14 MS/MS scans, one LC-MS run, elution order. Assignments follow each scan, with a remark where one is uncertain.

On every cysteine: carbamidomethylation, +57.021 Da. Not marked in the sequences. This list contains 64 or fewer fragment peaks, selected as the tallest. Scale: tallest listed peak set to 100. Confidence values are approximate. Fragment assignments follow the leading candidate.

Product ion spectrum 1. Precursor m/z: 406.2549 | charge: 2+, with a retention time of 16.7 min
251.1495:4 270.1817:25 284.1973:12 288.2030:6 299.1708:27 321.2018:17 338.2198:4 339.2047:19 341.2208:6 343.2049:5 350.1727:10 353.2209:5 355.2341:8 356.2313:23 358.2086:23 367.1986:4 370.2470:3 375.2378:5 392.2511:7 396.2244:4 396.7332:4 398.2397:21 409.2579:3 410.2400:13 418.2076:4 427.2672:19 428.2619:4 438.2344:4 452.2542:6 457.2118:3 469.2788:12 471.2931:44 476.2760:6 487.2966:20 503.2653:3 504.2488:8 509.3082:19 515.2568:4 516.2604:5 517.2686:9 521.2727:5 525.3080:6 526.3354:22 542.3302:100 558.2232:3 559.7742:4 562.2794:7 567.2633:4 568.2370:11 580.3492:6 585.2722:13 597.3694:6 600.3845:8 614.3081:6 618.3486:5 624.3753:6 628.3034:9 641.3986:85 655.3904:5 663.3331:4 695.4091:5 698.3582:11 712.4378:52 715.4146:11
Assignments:
542.3302: y5
641.3986: y6
712.4378: y7
471.2931: y4
299.1708: internal ALN
270.1817: b3
358.2086: y3
356.2313: internal LNK
398.2397: internal VALN
427.2672: internal ALNK
321.2018: y6^2
284.1973: internal VAL
355.2341: internal AVAL
341.2208: b4
624.3753: y6-NH3
525.3080: y5-NH3
695.4091: y7-NH3
First choice: VAVALNKP (99%)
Modified residues: none
Molecular formula: C37H66N10O10
Theoretical neutral mass: 810.4963 Da
Bonds covered: 5 of 7

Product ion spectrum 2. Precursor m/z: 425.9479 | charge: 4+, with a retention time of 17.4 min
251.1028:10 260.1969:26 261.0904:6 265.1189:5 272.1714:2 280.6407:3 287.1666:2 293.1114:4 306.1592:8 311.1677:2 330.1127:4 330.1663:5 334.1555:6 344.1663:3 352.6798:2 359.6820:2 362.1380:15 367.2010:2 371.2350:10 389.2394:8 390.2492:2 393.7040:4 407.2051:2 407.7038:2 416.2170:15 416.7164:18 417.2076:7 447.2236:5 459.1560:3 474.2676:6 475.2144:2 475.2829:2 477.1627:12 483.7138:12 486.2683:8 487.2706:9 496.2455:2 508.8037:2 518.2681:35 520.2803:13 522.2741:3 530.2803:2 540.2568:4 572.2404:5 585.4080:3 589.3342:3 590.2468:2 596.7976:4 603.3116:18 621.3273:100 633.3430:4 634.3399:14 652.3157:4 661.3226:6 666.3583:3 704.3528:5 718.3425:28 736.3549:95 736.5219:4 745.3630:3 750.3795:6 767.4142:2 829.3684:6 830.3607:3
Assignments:
362.1380: b3-H2O
483.7138: y10^2
829.3684: y9
661.3226: y13^2
447.2236: y5
540.2568: y11^2
596.7976: y12^2
652.3157: y13-H2O^2
First choice: TDYEILHGMGHGEGGK (90%)
Modified residues: none
Molecular formula: C72H109N21O25S
Theoretical neutral mass: 1699.7624 Da
Bonds covered: 6 of 15

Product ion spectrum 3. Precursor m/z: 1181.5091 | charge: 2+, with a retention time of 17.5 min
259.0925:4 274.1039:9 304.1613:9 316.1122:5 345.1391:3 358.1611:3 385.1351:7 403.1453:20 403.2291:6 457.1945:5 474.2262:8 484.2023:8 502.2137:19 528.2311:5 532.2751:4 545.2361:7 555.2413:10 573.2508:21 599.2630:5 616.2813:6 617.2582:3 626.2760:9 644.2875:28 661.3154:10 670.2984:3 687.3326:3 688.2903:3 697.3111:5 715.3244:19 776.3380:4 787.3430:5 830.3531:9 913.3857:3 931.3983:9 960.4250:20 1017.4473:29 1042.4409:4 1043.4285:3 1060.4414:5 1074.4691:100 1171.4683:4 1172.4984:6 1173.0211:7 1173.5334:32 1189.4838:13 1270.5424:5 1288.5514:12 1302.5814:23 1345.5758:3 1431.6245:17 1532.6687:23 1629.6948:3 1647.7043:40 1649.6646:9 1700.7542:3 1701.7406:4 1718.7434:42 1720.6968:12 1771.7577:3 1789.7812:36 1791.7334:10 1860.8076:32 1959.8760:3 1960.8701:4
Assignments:
1074.4691: y10
1718.7434: y16
1647.7043: y15
1789.7812: y17
1860.8076: y18
1173.5334: y11
1017.4473: y9
644.2875: b7
1532.6687: y14
1302.5814: y12
573.2508: b6
403.1453: b4
960.4250: y8
502.2137: b5
715.3244: b8
1431.6245: y13
1189.4838: b12
1288.5514: b13
661.3154: y5
555.2413: b6-H2O
304.1613: y2
931.3983: b10
830.3531: b9
626.2760: b7-H2O
274.1039: b3
484.2023: b5-H2O
385.1351: b4-H2O
1172.4984: precursor-H2O^2
403.2291: y3
697.3111: b8-H2O
1270.5424: b13-H2O
1060.4414: b11
316.1122: internal GEE
776.3380: y6
1960.8701: y19 isotope
532.2751: y4
259.0925: internal EE
1171.4683: b12-H2O
1042.4409: b11-H2O
1629.6948: y15-H2O
687.3326: a8
1345.5758: b14
1771.7577: y17-H2O
1959.8760: y19
358.1611: internal EEV
913.3857: b10-H2O
First choice: SGEEVAAADTEEVGGPSDEEVER (99%)
Modified residues: none
Molecular formula: C94H148N26O45
Theoretical neutral mass: 2361.0092 Da
Bonds covered: 18 of 22

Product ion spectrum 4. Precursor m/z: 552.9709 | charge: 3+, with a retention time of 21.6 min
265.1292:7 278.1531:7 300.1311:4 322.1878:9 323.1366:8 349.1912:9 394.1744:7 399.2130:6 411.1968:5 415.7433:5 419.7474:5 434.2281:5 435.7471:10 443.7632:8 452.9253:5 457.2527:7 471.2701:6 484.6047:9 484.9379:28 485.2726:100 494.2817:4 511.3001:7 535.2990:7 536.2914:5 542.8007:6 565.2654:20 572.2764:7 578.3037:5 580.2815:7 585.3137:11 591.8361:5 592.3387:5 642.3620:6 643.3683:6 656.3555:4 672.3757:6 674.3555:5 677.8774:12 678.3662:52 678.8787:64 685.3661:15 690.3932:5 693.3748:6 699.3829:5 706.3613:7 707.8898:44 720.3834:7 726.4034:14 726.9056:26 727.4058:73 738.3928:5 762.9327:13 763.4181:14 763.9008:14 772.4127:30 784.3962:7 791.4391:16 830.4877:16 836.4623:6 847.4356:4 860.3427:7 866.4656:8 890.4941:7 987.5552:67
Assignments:
485.2726: y9-H2O^2
987.5552: y9
707.8898: y13^2
772.4127: y14^2
565.2654: y5
791.4391: y7
763.9008: y14-NH3^2
349.1912: y3
866.4656: b8
278.1531: y2
890.4941: y8
672.3757: y12^2
699.3829: y13-NH3^2
300.1311: internal ANN
494.2817: y9^2
First choice: IEANNKPVILTDAMK (99%)
Modified residues: none
Molecular formula: C72H125N19O23S
Theoretical neutral mass: 1655.8916 Da
Bonds covered: 9 of 14

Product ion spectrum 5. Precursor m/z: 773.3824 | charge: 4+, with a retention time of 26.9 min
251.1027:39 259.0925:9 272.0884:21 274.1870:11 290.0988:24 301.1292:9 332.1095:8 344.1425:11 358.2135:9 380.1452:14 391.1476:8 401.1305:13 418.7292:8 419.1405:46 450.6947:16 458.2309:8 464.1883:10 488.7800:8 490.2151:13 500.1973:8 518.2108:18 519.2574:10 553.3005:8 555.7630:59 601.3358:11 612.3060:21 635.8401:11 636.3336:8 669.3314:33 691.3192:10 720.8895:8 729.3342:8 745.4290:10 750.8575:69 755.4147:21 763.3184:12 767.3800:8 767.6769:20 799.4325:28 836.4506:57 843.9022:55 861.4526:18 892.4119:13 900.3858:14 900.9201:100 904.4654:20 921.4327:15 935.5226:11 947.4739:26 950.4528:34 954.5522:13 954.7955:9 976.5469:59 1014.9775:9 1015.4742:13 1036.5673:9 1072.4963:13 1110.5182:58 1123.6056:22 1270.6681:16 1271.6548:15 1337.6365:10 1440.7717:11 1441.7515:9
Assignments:
836.4506: y7
251.1027: b2
799.4325: y22^3
947.4739: y26^3
1123.6056: y10
904.4654: y25^3
861.4526: y24^3
1270.6681: y11
380.1452: b3
935.5226: y8
635.8401: y11^2
1440.7717: y13
1036.5673: y9
553.3005: y10-H2O^2
720.8895: y13^2
418.7292: y7^2
First choice: SYEEGEPPRGNTYAVGLFSTVPVKDSYK (90%)
Modified residues: none
Molecular formula: C139H208N34O46
Theoretical neutral mass: 3089.4982 Da
Bonds covered: 10 of 27
Probably co-isolated: SSDEVNWYNLPIHEDGSEAR (3+), giving b3 290.0988, b4 419.1405, b5 518.2108, y7 763.3184, y8 900.3858, y10 1110.5182, y12 1337.6365

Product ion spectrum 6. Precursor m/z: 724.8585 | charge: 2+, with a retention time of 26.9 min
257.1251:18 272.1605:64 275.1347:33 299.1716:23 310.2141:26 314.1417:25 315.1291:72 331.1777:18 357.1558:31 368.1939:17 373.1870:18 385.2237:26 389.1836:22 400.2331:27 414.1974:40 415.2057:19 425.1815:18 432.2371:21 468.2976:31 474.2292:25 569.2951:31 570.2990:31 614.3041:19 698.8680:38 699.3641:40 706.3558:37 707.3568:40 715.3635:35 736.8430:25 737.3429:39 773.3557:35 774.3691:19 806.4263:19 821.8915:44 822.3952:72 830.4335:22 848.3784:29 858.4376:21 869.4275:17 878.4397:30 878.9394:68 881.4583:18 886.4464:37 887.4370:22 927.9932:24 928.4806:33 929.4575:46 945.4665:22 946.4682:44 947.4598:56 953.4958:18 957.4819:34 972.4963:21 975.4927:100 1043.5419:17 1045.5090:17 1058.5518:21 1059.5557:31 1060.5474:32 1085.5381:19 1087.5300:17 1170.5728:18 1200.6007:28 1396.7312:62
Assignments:
272.1605: b3
947.4598: b10
929.4575: b10-H2O
275.1347: y4
1060.5474: b11
848.3784: b9
389.1836: y5
614.3041: b7-H2O
257.1251: y4-H2O
First choice: TVAMGTATDVLNAGGA (90%)
Modified residues: none
Molecular formula: C59H101N17O23S
Theoretical neutral mass: 1447.6977 Da
Bonds covered: 5 of 15
Probably co-isolated: DAQVLGLSTDSEFVHHAWR (3+), giving b3 315.1291, b4 414.1974, y3 432.2371, y4 569.2951, y5 706.3558, b11 1087.5300

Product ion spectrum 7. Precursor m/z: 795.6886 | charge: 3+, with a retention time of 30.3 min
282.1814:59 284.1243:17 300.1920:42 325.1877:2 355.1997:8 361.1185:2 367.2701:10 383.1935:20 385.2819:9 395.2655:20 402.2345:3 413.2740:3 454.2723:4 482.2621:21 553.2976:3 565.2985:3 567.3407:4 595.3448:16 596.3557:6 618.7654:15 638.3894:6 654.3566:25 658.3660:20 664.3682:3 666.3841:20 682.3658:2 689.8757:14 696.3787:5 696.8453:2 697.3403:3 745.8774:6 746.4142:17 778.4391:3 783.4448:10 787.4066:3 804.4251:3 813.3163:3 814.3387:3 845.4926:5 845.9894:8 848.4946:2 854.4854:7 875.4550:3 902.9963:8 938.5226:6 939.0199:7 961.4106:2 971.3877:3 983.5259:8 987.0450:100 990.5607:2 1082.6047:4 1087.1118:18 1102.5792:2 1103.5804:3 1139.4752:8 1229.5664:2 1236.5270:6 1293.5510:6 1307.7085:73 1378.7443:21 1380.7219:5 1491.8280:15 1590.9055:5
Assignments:
284.1243: y5^2
618.7654: y12^2
1139.4752: y11
1293.5510: y13
1236.5270: y12
971.3877: y9
813.3163: y7
814.3387: b8-H2O
961.4106: b9-H2O
361.1185: b3
First choice: ACEAEGLTFIGPPASAMDSM[+15.9949]GEK (75%); else ACEAEGLTFIGPPASAM[+15.9949]DSMGEK (15%)
Probably co-isolated: LVSIPADVVLAPQVEAPRQPTGK (3+), giving b3 300.1920, y4 402.2345, b4 413.2740, y7 783.4448, y8 854.4854, y9 983.5259, y10 1082.6047, y12 1307.7085, y13 1378.7443, y14 1491.8280, y15 1590.9055

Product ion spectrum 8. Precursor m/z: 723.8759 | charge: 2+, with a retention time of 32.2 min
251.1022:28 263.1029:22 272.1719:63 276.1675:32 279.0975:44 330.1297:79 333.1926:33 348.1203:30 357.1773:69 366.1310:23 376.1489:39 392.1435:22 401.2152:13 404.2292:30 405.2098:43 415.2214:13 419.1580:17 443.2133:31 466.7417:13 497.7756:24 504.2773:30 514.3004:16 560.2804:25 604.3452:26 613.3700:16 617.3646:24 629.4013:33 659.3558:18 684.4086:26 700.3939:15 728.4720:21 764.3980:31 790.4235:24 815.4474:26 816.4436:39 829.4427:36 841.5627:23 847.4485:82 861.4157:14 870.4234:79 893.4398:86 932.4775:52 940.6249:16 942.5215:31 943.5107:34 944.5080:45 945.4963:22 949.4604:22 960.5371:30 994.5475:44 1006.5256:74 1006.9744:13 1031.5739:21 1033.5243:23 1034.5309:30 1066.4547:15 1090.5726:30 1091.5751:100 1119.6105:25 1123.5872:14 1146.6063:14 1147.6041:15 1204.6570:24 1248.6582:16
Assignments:
357.1773: b3
272.1719: y2
943.5107: y8
1090.5726: y9
815.4474: y7
684.4086: y6
514.3004: y4
613.3700: y5
401.2152: y3
First choice: NEIFQMAVLEPR (90%)
Modified residues: none
Molecular formula: C64H103N17O19S
Theoretical neutral mass: 1445.7337 Da
Bonds covered: 8 of 11
Probably co-isolated: DFEVSPKPGTVTPYDIITPYNHFVR (4+), giving b2 263.1029, b3 392.1435, y7 932.4775, y8 1033.5243, y9 1146.6063

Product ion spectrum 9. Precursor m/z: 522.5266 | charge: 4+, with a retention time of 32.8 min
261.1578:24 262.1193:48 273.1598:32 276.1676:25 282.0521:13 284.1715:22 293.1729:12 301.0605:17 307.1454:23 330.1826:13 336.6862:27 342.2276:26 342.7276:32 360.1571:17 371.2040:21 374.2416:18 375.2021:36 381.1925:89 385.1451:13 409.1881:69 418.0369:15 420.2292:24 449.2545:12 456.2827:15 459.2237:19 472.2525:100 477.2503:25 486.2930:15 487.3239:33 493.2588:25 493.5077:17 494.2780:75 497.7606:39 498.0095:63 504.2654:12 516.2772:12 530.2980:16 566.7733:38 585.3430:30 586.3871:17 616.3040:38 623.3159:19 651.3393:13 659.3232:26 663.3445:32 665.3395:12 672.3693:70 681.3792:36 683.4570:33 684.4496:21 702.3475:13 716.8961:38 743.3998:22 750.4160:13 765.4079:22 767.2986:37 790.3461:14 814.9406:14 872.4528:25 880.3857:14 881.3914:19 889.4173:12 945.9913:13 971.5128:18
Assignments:
472.2525: y4
672.3693: y6
498.0095: y18^4 isotope
497.7606: y18^4
616.3040: b11^2
663.3445: y18^3
585.3430: y5
336.6862: y6^2
477.2503: y9-H2O^2
872.4528: y16^2
420.2292: y8-NH3^2
284.1715: y2
765.4079: y14^2
743.3998: y7
371.2040: y3
459.2237: b4
971.5128: y9
360.1571: internal PFD
456.2827: internal KVDL
814.9406: y15^2
945.9913: y17^2
889.4173: b8
293.1729: y5^2
First choice: VPFDVEAMKVDLASITSHK (99%)
Modified residues: none
Molecular formula: C93H151N23O29S
Theoretical neutral mass: 2086.0769 Da
Bonds covered: 14 of 18

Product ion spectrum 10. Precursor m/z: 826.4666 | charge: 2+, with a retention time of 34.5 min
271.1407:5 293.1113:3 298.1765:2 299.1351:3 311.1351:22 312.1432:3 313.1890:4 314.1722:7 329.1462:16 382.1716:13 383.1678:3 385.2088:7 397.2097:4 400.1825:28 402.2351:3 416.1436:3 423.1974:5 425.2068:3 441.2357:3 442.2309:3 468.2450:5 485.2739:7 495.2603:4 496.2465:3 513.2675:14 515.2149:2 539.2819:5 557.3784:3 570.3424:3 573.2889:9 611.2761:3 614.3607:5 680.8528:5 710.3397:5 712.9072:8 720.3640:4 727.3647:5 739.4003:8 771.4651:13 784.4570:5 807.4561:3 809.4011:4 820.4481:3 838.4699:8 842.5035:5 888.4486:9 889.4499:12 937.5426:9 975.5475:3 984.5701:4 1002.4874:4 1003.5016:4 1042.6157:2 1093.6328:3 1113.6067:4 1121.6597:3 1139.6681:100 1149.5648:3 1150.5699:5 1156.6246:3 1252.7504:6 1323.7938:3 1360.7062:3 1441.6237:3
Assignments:
1139.6681: y11
400.1825: b4
311.1351: b3-H2O
329.1462: b3
513.2675: b5
382.1716: b4-H2O
771.4651: y7
485.2739: a5
1252.7504: y12
842.5035: y8
271.1407: internal AQA
313.1890: internal QAL
495.2603: b5-H2O
1323.7938: y13
570.3424: y11^2
496.2465: b5-NH3
1121.6597: y11-H2O
1042.6157: y10
298.1765: internal LPS
First choice: EAQALPSLAPLVESVK (90%)
Modified residues: none
Molecular formula: C74H126N18O24
Theoretical neutral mass: 1650.9192 Da
Bonds covered: 6 of 15
Probably co-isolated: GFSPLFNPAFPDDVK (2+), giving y5 573.2889, y8 888.4486, y9 1002.4874, y10 1149.5648

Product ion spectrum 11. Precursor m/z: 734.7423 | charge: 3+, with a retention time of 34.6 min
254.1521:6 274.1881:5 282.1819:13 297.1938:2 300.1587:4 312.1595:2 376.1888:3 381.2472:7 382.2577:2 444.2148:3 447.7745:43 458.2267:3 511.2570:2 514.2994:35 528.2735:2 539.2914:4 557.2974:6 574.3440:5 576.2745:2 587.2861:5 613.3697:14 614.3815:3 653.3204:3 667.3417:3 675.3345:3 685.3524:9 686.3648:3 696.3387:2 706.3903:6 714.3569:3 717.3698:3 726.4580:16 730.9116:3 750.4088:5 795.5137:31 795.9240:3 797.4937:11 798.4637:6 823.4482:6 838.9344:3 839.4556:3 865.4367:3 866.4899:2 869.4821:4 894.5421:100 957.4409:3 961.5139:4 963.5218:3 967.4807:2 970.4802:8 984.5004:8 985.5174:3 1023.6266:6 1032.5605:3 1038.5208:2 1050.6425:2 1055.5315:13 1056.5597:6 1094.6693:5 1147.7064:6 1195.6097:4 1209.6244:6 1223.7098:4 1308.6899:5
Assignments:
894.5421: y8
447.7745: y8^2
514.2994: y4
726.4580: y6
613.3697: y5
282.1819: internal PAL
1055.5315: b10
797.4937: y7
685.3524: b6
984.5004: b9
254.1521: internal PGV
557.2974: b5
1209.6244: b12
574.3440: y11^2
1308.6899: b13
300.1587: internal LAD
869.4821: b8
539.2914: b5-H2O
667.3417: b6-H2O
458.2267: b4
1050.6425: y10
967.4807: b9-NH3
312.1595: b3-H2O
1038.5208: b10-NH3
First choice: IESQVQLADAPGVPALVPLER (99%)
Modified residues: none
Molecular formula: C98H164N26O31
Theoretical neutral mass: 2201.2056 Da
Bonds covered: 13 of 20

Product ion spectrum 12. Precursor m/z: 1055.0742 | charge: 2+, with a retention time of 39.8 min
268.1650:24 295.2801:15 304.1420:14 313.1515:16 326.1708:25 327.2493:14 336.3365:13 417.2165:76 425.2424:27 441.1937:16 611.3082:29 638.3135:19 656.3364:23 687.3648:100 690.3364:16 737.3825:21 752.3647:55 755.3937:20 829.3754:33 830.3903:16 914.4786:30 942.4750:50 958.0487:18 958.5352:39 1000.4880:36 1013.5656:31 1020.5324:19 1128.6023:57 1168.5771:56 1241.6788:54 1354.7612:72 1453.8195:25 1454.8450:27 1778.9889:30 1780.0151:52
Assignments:
687.3648: y7
1354.7612: y13
1128.6023: y11
1241.6788: y12
1013.5656: y10
1778.9889: y17
914.4786: y9
425.2424: internal PDLV
326.1708: internal PDL
1453.8195: y14
656.3364: b6
737.3825: b7-H2O
755.3937: b7
638.3135: b6-H2O
313.1515: b3-H2O
First choice: TTQPDLVLLDVNIPALSGDK (90%)
Modified residues: none
Molecular formula: C93H157N23O32
Theoretical neutral mass: 2108.1365 Da
Bonds covered: 8 of 19

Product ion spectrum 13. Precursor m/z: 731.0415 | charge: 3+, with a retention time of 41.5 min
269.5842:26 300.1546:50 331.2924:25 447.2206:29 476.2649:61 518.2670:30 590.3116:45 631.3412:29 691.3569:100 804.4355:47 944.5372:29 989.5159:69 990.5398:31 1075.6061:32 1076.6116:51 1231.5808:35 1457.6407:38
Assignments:
691.3569: y6
989.5159: y9
476.2649: y4
804.4355: y7
590.3116: y5
518.2670: b5
First choice: VAAFEVLEEDVGQLTNPGFR (90%)
Modified residues: none
Molecular formula: C98H151N25O32
Theoretical neutral mass: 2190.0957 Da
Bonds covered: 6 of 19

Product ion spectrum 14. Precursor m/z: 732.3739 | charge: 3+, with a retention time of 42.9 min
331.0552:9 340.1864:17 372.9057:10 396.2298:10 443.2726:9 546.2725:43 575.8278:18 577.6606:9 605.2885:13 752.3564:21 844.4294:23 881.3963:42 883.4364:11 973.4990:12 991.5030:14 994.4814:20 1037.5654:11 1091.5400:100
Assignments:
1091.5400: y9
546.2725: y9^2
881.3963: y7
844.4294: b8
752.3564: y6
994.4814: y8
340.1864: internal PLE
991.5030: b9
605.2885: y5
973.4990: b9-H2O
396.2298: b4-H2O
First choice: LATQLMDAFIPLEFTEEAR (90%)
Modified residues: none
Molecular formula: C99H155N23O31S
Theoretical neutral mass: 2194.0980 Da
Bonds covered: 7 of 18

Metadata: This one is from Myxococcus xanthus DK 1622. Recorded for this sample: strain: DK1622 background; material: cells. Cleaved with trypsin. Spectra were acquired by HCD fragmentation; the instrument was Orbitrap Exploris 480.